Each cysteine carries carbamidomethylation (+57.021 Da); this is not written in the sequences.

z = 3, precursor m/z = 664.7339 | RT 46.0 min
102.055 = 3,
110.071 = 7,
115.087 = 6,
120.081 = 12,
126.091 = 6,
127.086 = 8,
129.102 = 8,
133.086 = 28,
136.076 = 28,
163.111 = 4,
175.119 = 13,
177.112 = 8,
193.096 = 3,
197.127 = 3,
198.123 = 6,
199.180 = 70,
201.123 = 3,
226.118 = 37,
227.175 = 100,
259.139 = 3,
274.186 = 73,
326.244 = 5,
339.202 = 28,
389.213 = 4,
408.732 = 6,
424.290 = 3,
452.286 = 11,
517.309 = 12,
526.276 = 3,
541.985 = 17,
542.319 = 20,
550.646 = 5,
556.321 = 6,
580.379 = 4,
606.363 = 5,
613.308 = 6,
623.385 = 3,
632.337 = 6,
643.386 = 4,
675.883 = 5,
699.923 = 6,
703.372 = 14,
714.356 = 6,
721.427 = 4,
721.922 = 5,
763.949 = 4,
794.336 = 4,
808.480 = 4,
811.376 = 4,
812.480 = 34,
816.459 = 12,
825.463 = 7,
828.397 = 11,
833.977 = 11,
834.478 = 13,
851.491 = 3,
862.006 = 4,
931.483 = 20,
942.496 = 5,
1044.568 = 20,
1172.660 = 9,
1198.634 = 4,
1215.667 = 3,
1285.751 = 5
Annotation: -
Possible identities: no reliable match

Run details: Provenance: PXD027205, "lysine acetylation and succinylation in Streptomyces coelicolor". The sample was sourced from Streptomyces coelicolor. Mycelium from TSB with 50 mM glucose was lysed in urea buffer with deacetylase inhibitors, TCA-precipitated and trypsin-digested. Acetyl- or succinyl-lysine peptides were enriched with antibody beads and run by nanoLC-MS/MS, data-dependent top 20, on a Q Exactive Orbitrap. Recorded for this sample: strain: M145; material: mycelium cells; medium: TSB with 50 mM glucose; time: log phase, 2 days. Proteins were cut into peptides with trypsin. Acquired on Q Exactive HF-X with HCD.